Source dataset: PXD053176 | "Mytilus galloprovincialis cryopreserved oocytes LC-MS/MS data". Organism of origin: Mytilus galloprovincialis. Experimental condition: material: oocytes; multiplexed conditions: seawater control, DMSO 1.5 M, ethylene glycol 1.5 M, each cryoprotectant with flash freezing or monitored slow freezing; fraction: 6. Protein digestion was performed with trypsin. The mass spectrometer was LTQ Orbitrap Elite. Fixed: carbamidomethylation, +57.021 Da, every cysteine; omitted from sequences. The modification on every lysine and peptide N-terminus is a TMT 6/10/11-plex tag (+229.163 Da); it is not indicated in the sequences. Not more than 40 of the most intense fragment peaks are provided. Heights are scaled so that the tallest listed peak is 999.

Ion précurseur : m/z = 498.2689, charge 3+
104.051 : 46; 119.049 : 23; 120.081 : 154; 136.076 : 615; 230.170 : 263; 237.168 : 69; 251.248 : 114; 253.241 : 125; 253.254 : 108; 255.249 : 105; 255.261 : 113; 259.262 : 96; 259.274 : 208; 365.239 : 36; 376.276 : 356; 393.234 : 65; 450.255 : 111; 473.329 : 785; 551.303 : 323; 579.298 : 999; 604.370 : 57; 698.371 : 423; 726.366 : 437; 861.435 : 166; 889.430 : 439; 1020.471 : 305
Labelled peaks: 376.276 y1 +K | 473.329 y2 +P | 237.168 y2++ | 604.370 y3 +M | 393.234 b1 +Y | 450.255 b2 +G | 579.298 b3 +E | 726.366 b4 +F | 889.430 b5 +Y | 1020.471 b6 +M | 365.239 a1 | 551.303 a3 | 698.371 a4 | 861.435 a5 | 104.051 imm M | 120.081 imm F | 136.076 imm Y | 230.170 whole tag
Possible sequences:
* YGEFYMPK [firm]
PTMs: only the fixed ones
Molecular formula: C66[13C]8H107N11[15N]2O17S
Calculated mass: 1491.7838 Da
Error: +0.7 ppm
Backbone bonds with an ion: 7 of 7
Source protein: Vitellogenin (MGAL_10B083961, A0A8B6F3S5)
Observed mass: 1491.785 Da
Residues whose order the peaks leave open: none